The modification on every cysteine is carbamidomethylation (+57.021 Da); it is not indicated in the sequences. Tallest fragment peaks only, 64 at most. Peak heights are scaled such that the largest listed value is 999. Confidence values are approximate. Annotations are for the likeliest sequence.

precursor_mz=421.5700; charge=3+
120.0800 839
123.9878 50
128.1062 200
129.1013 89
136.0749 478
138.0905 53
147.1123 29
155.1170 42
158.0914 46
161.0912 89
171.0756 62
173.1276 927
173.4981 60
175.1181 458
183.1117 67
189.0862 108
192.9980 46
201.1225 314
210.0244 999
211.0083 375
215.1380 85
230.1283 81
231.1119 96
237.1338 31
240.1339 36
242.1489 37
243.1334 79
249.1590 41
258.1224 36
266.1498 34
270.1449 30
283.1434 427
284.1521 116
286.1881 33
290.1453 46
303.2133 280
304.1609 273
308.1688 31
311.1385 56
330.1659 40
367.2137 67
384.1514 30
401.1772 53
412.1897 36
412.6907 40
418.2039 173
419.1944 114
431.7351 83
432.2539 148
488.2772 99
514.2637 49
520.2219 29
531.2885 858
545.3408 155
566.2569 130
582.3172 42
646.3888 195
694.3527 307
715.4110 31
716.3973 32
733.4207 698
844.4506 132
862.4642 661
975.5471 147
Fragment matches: 158.09 -> y1-NH3, 161.09 -> int(TS-CO), 171.08 -> int(TS-H2O), 173.13 -> a2, 175.12 -> y1, 183.11 -> b2-H2O, 189.09 -> int(TS), 201.12 -> b2, 215.14 -> int(TL), 243.13 -> int(LE), 270.14 -> b3-H2O, 286.19 -> y2-NH3, 303.21 -> y2, 330.17 -> int(SLE), 367.21 -> y6++, 431.74 -> y7++, 432.25 -> y3, 488.28 -> y8++, 545.34 -> y4, 582.32 -> y10++, 646.39 -> y5, 715.41 -> y6-H2O, 716.40 -> y6-NH3, 733.42 -> y6, 844.45 -> y7-H2O, 862.46 -> y7, 975.55 -> y8
Proposed peptide: VTSLESTLEKR [firm]
Calculated mass: 1261.6878 Da; Precursor error: +0.3 ppm; Explained intensity: 44%; Cleavages seen: 10 of 10; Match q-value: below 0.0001

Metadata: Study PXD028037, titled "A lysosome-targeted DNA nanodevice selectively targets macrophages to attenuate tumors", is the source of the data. Taxon: Mus musculus. Enzyme: trypsin. Fragmentation was carried out by HCD, with Orbitrap Fusion Lumos as the instrument.